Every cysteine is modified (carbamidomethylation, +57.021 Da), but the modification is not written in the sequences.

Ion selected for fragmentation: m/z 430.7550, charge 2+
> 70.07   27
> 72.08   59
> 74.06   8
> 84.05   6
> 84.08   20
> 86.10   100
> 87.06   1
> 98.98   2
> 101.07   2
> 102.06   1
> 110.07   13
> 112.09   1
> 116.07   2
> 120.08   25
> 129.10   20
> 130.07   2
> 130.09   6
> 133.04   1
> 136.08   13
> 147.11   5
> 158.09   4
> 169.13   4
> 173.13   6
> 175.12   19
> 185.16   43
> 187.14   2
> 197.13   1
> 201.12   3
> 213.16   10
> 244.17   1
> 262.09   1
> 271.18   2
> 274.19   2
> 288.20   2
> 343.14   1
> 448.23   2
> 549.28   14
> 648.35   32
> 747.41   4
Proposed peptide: LVVTCLR - very strong
Molecular formula: C37H69N11O10S; Error: +0.6 ppm; Explained intensity: 67%; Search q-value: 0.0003; Precursor neutral mass: 859.495 Da
Annotated peaks: 175.12 = y1 | 288.20 = y2 | 448.23 = y3 | 549.28 = y4 | 648.35 = y5 | 747.41 = y6 | 213.16 = b2 | 158.09 = y1-NH3 | 271.18 = y2-NH3 | 185.16 = a2 | 173.13 = internal VT-CO | 201.12 = internal VT | 262.09 = internal TC | 72.08 = immonium V | 74.06 = immonium T | 86.10 = immonium L/I | 112.09 = immonium R-NH3 | 133.04 = immonium C(cam)

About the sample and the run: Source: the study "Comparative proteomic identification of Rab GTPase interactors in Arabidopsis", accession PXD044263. The sample originates from Arabidopsis thaliana. Conditions of this sample: strain: Col-0; material: roots; treatment: naphthyl acetic acid; dose: 5 µM; time: 3 days after treatment (17 days growth); medium: 0.3x Murashige and Skoog, 1% sucrose, liquid; extract: anti-GFP co-immunoprecipitation of crosslinked microsomes. Proteins were digested with trypsin. Measurements were performed with Q Exactive as the instrument.